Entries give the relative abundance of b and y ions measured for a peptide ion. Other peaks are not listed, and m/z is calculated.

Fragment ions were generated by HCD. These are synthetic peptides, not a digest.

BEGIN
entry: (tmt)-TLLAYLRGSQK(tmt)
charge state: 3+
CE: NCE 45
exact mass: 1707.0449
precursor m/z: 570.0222
331.218 45 b1
376.276 37 y1
402.748 3 y5^2
444.302 63 b2
459.290 2 y6^2
504.334 12 y2
530.839 3 b7^2
540.822 2 y7^2
557.386 80 b3
576.340 6 y8^2
591.366 15 y3
602.866 2 b9^2
628.423 100 b4
632.882 7 y9^2
648.388 49 y4
666.896 3 b10^2
689.424 8 y10^2
791.486 33 b5
804.489 2 y5
904.570 8 b6
917.573 1 y6
1080.636 3 y7
1151.673 7 y8
1264.757 2 y9
1332.784 1 b10
END

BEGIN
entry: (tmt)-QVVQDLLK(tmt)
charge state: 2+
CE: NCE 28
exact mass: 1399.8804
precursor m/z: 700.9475
358.229 100 b1
359.239 9 y4^2
376.276 85 y1
457.297 75 b2
489.360 21 y2
556.366 50 b3
602.444 97 y3
684.424 14 b4
717.471 17 y4
799.451 46 b5
845.529 17 y5
912.535 9 b6
944.598 19 y6
1025.619 9 b7
1043.666 11 y7
END

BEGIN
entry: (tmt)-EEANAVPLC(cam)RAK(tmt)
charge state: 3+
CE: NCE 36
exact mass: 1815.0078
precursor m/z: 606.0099
302.211 9 y3^2
359.213 76 b1
376.276 70 y1
382.226 8 y4^2
438.768 2 y5^2
447.313 81 y2
487.294 49 y6^2
488.255 100 b2
536.829 9 y7^2
559.292 98 b3
572.347 9 y8^2
603.414 7 y3
END

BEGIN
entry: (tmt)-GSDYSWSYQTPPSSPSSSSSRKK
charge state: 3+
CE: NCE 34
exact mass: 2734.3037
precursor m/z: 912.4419
287.192 4 b1
374.224 3 b2
489.251 34 b3
652.314 15 b4
716.873 100 y14^2
739.346 29 b5
905.950 4 y17^2
925.425 17 b6
1012.457 27 b7
1042.506 1 y19^2
1124.037 3 y20^2
1175.521 13 b8
1303.579 21 b9
1432.739 35 y14
1560.798 2 y15
1810.893 2 y17
END

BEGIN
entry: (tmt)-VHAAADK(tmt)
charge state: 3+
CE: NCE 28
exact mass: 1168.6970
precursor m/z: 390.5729
233.652 87 b2^2
246.155 2 y2^2
269.171 100 b3^2
281.674 4 y3^2
304.690 66 b4^2
329.239 14 b1
340.208 16 b5^2
352.711 2 y5^2
376.276 38 y1
397.722 10 b6^2
466.298 63 b2
491.303 52 y2
537.335 11 b3
562.340 78 y3
608.372 4 b4
633.377 40 y4
704.414 5 y5
END

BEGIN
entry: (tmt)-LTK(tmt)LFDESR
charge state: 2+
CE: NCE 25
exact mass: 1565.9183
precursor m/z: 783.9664
175.119 15 y1
262.151 79 y2
343.254 11 b1
391.194 100 y3
444.302 2 b2
506.221 5 y4
562.319 2 y7^2
588.873 5 b6^2
612.843 4 y8^2
653.289 4 y5
696.911 5 b8^2
801.560 5 b3
914.644 5 b4
1061.712 3 b5
1123.631 2 y7
1176.739 94 b6
1224.679 11 y8
1305.782 52 b7
1392.814 8 b8
END

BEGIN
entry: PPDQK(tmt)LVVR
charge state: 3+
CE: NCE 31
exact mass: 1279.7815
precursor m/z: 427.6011
175.119 10 y1
274.187 2 y2
310.140 1 b3
373.256 3 y3
398.232 2 b5^2
422.303 5 y5^2
454.774 2 b6^2
486.340 28 y4
504.308 2 b7^2
543.845 28 y7^2
553.842 1 b8^2
592.372 100 y8^2
END

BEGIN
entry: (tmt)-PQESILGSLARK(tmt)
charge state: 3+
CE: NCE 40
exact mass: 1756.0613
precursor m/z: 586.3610
266.692 2 y2^2
302.211 7 y3^2
327.223 2 b1
358.753 4 y4^2
376.276 93 y1
402.269 4 y5^2
430.779 9 y6^2
455.282 29 b2
487.321 18 y7^2
532.377 4 y2
543.863 9 y8^2
584.324 49 b3
587.379 53 y9^2
603.414 7 y3
651.901 18 y10^2
671.356 100 b4
691.404 13 b11^2
715.930 22 y11^2
784.440 84 b5
803.530 9 y5
860.552 53 y6
897.524 24 b6
954.546 20 b7
973.636 47 y7
1041.578 22 b8
1086.720 18 y8
1154.662 4 b9
1173.752 33 y9
1225.699 11 b10
1302.794 22 y10
1430.853 18 y11
END

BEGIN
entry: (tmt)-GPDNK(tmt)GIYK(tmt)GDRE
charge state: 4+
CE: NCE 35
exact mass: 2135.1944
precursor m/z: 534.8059
304.162 31 y2
499.271 54 b3
514.300 15 b6^2
546.651 100 y10^3
554.338 15 b9^3
611.687 69 b11^3
617.344 23 y12^3
END

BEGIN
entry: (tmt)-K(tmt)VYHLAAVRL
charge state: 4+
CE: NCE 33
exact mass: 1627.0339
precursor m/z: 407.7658
288.203 1 y2
294.218 5 b1^2
329.544 11 b4^3
343.752 26 b2^2
367.239 2 b5^3
387.271 5 y3
390.248 1 y7^2
390.918 2 b6^3
414.597 1 b7^3
425.284 100 b3^2
458.309 29 y4
493.813 73 b4^2
529.346 57 y5
587.428 1 b1
642.430 10 y6
686.497 1 b2
849.560 3 b3
END

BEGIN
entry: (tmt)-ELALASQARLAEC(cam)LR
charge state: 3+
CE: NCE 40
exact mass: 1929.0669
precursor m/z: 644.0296
175.119 71 y1
288.203 9 y2
359.213 40 b1
448.234 27 y3
459.253 4 y7^2
472.297 36 b2
494.771 5 y8^2
543.334 100 b3
558.801 3 y9^2
577.276 15 y4
585.346 16 b9^2
602.317 5 y10^2
637.835 5 y11^2
641.888 6 b10^2
648.313 37 y5
656.418 75 b4
677.406 14 b11^2
694.377 9 y12^2
727.455 42 b5
729.896 16 y13^2
741.927 44 b12^2
761.397 45 y6
786.438 34 y14^2
814.487 17 b6
821.943 19 b13^2
878.485 14 b14^2
942.546 6 b7
988.536 1 y8
1013.583 4 b8
1458.785 2 y13
1482.848 2 b12
1571.869 4 y14
END

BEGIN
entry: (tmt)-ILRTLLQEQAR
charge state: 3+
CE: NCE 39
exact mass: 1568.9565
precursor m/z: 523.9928
175.119 94 y1
246.156 16 y2
306.723 42 b3^2
343.254 48 b1
357.247 15 b4^2
372.704 6 y6^2
374.215 49 y3
413.789 21 b5^2
456.338 37 b2
470.331 36 b6^2
503.257 54 y4
534.361 72 b7^2
557.820 6 y9^2
598.882 100 b8^2
614.362 15 y10^2
631.316 93 y5
662.911 89 b9^2
698.430 45 b10^2
744.400 71 y6
857.484 22 y7
958.532 21 y8
END

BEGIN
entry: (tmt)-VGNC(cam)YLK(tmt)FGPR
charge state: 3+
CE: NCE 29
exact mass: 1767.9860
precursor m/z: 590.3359
175.119 16 y1
272.172 7 y2
329.193 13 y3
329.239 27 b1
386.260 7 b2
417.263 4 y5^2
473.805 9 y6^2
476.262 16 y4
500.303 10 b3
555.337 13 y7^2
635.352 8 y8^2
647.373 89 b7^2
660.334 22 b4
692.374 6 y9^2
720.907 100 b8^2
749.418 35 b9^2
797.944 19 b10^2
823.397 8 b5
833.519 4 y5
936.481 4 b6
END